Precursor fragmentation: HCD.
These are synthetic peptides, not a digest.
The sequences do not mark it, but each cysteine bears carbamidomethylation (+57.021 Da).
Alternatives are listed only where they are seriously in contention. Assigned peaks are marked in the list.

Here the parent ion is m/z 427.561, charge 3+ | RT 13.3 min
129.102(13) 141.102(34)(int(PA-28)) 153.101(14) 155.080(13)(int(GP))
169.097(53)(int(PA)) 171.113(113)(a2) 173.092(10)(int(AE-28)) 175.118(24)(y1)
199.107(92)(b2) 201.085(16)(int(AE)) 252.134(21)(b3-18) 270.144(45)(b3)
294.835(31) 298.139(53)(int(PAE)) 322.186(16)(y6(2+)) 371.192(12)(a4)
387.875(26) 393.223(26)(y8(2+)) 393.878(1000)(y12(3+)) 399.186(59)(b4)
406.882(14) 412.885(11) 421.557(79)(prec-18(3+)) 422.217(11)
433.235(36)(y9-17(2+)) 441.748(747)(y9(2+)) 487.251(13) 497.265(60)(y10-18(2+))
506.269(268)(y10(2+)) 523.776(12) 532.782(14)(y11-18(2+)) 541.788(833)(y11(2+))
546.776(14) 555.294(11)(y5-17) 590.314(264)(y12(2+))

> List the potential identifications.
1. TPAEPAAAGPSRR: 0.99